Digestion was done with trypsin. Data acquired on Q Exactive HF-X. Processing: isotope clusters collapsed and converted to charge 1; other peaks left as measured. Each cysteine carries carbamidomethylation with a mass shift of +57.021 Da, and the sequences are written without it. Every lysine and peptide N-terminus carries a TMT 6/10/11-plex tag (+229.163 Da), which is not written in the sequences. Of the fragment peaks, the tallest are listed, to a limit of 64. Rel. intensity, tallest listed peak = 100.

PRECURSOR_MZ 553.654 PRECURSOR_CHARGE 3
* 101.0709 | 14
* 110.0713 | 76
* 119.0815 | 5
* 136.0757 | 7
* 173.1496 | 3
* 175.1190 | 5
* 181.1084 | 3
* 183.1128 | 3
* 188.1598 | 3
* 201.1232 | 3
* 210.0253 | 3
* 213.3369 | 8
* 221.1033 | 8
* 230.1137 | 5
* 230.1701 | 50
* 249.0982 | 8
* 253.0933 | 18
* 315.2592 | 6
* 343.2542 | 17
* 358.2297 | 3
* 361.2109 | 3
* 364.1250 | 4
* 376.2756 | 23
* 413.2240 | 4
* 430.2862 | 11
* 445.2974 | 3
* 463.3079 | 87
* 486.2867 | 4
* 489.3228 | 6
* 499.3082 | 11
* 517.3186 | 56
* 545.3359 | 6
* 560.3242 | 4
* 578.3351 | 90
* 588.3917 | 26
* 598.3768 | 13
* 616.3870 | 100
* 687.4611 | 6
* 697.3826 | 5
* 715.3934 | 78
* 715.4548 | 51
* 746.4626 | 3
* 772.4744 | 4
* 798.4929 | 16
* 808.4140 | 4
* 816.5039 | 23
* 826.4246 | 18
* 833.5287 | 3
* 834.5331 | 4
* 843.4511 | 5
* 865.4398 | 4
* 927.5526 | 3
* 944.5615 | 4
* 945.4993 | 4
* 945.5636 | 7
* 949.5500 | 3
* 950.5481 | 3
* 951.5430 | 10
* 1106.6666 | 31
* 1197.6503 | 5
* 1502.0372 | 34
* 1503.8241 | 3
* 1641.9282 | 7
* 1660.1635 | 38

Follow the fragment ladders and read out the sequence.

The precursor at m/z 553.654, charge 3+, has a neutral mass of 1657.940 Da.

Start at 19.018 (water plus a proton) and follow the y series from the C-terminus:
y1 376.2756: +357.2578 = K(+229.16)
y2 463.3079: +87.0323 = S
y3 578.3351: +115.0272 = D
y4 715.3934: +137.0583 = H
y5 843.4511: +128.0577 = Q
What remains between the final y ion and the whole peptide (MH+)? 815.50 = residues not identified by this step

We read the b series from the N-terminus, starting from a proton (1.007):
b1 343.2542: +342.2469 = L/I with the terminal +229.16
b2 430.2862: +87.0320 = S
b3 517.3186: +87.0324 = S
b4 616.3870: +99.0684 = V
b5 715.4548: +99.0678 = V
b6 816.5039: +101.0491 = T
b7 944.5615: +128.0576 = Q

The peptide LSSVVTQHDSK is the match, with a theoretical mass of 1657.940 Da. Caveat: nothing in these steps tells L from I.

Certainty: 0.99
Peak labels: 101.0709 (immonium Q) | 110.0713 (immonium H) | 183.1128 (int. VT-H2O) | 201.1232 (int. VT) | 230.1137 (int. TQ) | 230.1701 (whole tag) | 253.0933 (int. HD) | 315.2592 (a1) | 343.2542 (b1) | 376.2756 (y1) | 413.2240 (y5-H2O++) | 430.2862 (b2) | 445.2974 (y2-H2O) | 463.3079 (y2) | 489.3228 (a3) | 499.3082 (b3-H2O) | 517.3186 (b3) | 560.3242 (y3-H2O) | 578.3351 (y3) | 588.3917 (a4) | 598.3768 (b4-H2O) | 616.3870 (b4) | 687.4611 (a5) | 697.3826 (y4-H2O) | 715.3934 (y4) | 715.4548 (b5) | 798.4929 (b6-H2O) | 816.5039 (b6) | 826.4246 (y5-NH3) | 843.4511 (y5) | 944.5615 (b7)